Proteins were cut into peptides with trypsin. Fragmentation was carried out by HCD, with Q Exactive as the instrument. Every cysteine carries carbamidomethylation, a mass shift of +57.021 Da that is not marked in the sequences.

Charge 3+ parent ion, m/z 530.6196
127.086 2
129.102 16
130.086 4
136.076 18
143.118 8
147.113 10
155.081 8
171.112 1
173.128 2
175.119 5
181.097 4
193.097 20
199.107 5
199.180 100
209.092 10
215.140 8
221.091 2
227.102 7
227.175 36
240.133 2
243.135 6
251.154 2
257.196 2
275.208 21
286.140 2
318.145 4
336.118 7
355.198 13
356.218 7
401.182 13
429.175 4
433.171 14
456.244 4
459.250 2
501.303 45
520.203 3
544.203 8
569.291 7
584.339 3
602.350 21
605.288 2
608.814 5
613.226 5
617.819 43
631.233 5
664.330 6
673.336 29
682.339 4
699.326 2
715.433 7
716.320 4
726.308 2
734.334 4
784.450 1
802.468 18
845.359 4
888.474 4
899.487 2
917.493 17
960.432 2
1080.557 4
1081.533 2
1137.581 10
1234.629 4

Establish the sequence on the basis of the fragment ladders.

The precursor, m/z 530.6196 with charge state 3+, has neutral mass 1588.837 Da.

The y series is read from the C-terminus and starts from water plus a proton (19.018):
y1 147.113: +128.095 = K
y2 275.208: +128.095 = K
y4 501.303: +226.095 = a gap that may be E + P (this step gives no order)
y5 602.350: +101.047 = T
y6 715.433: +113.083 = L/I
y7 802.468: +87.035 = S
y8 917.493: +115.025 = D
y9 1080.557: +163.064 = Y
y10 1137.581: +57.024 = G
y11 1234.629: +97.048 = P
End of the y ladder to MH+: 355.22 = a gap, left open

b series from the N-terminal end, starting value H+ (1.007):
b2 227.175: +226.168 = tentatively L/I + L/I
b3 356.218: +129.043 = E

Combined: [226.168 Da]EPGYDSLT[226.095 Da]KK. These steps give only the mass of each gap. Any L could be I.

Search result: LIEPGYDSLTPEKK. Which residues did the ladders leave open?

LI accounts for the 226.168 gap (calc. 226.168).
PE accounts for the 226.095 gap (calc. 226.095).
Its calculated mass is 1588.835 Da, and the precursor gives 1588.837.

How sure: 99%
Interpreted peaks: a2 (199.180), y4 (501.303), y11²⁺ (617.819), b2 (227.175), y12-H2O²⁺ (673.336), y2 (275.208), y5 (602.350), internal GY-CO (193.097), y7 (802.468), immonium Y (136.076), y8 (917.493), y1-H2O (129.102), internal PGYD (433.171), internal PEK (355.198), internal EP-H2O (209.092), y10 (1137.581), y1 (147.113), internal PG (155.081), internal LT (215.140), y6 (715.433), y10²⁺ (569.291), internal EP (227.102), b3 (356.218), internal GYD (336.118), internal IE (243.135), internal TP (199.107), y11-H2O²⁺ (608.814), internal PGY (318.145), internal TPEK (456.244), y12²⁺ (682.339), y1-NH3 (130.086), y11 (1234.629), y9 (1080.557), internal TP-H2O (181.097), y5-H2O (584.339), internal PGYDS (520.203), internal PG-CO (127.086), y8-H2O (899.487), y8²⁺ (459.250), internal GY (221.091), y2-H2O (257.196), y4²⁺ (251.154), internal TP-CO (171.112), y7-H2O (784.450)